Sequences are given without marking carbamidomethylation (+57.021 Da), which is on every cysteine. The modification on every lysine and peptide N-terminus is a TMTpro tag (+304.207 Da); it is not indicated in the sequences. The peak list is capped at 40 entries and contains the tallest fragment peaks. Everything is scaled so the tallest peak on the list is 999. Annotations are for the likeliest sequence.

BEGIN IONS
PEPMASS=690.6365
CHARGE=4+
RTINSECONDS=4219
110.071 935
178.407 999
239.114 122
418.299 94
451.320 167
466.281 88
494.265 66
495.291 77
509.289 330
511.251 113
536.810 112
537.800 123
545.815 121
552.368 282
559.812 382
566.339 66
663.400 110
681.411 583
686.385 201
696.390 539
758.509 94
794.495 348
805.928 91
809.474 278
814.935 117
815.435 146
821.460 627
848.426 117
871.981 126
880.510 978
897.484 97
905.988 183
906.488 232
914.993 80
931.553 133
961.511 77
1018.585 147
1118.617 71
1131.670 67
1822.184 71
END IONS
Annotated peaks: 880.51 b5 | 110.07 Imm-H | 821.46 y13²⁺ | 681.41 y3 | 696.39 b3 | 559.81 b7²⁺ | 794.50 y4 | 509.29 b6²⁺ | 552.37 y2 | 809.47 b4 | 906.49 b15-H2O²⁺ isotope | 686.39 b10²⁺ | 905.99 b15-H2O²⁺ | 451.32 y1 | 1018.59 y6 | 815.44 b13²⁺ isotope | 931.55 y5 | 871.98 y14²⁺ | 239.11 int HT | 814.94 b13²⁺ | 511.25 int PGVAAD | 663.40 y3-H2O | 418.30 b1 | 805.93 b13-H2O²⁺ | 466.28 y5²⁺ | 914.99 b15²⁺ | 1118.62 b7 | 1131.67 y7 | 566.34 y7²⁺
Likeliest peptide: LYDIAHTPGVAADLSHIETK
Confidence in the match: very strong
Monoisotopic mass: 2758.5151 Da
Bonds covered: 14 of 19
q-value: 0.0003
Protein: Malate dehydrogenase, mitochondrial (MDH2, P40926)
Protein's organism: Homo sapiens
Neutral mass: 2758.517 Da
Termini: one end was not made by the enzyme

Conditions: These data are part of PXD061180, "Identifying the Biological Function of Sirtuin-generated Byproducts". Taxon: Homo sapiens. Sample details: strain: HCT116; material: cell lysate; extract: soluble fraction after 48-58 °C heat gradient; multiplexed treatments: water control, O-acetyl-ADP-ribose, ADP-ribose, nicotinamide, NAD, AMP (1 mM each). The proteins had been digested by trypsin. Fragmentation by HCD; spectra measured on Orbitrap Fusion Lumos.